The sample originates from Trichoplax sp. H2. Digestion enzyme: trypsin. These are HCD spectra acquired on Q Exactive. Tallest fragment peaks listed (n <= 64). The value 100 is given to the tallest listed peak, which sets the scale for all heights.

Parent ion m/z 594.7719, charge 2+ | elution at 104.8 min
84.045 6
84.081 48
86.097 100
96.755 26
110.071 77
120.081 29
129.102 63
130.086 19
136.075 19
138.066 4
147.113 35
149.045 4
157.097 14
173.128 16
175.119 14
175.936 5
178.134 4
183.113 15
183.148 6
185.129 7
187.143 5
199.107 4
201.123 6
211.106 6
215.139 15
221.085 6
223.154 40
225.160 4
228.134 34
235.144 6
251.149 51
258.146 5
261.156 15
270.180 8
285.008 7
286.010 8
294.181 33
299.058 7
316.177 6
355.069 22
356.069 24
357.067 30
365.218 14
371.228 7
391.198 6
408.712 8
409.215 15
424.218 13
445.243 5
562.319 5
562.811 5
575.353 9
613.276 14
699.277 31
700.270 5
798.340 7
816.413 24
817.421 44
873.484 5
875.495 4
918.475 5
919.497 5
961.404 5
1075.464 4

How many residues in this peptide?
Length: 10 residues.

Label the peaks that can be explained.
147.113 → y1 +K
261.156 → y3 +GG
424.218 → y4 +Y
699.277 → y6 +C[Carbamidomethyl]D
798.340 → y7 +V
961.404 → y8 +Y
228.134 → b2 +LN
391.198 → b3 +Y
129.102 → y1-H2O
130.086 → y1-NH3
211.106 → b2-NH3
84.081 → K-NH3 immonium
86.097 → L/I immonium
136.075 → Y immonium

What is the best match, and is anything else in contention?
1. LNYVC[Carbamidomethyl]DYGGK | confident, 99%

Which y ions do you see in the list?
y1, y3, y4, y6, y7 and y8.

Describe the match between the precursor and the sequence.
The theoretical m/z is 594.7713, which gives an error of +1.0 ppm.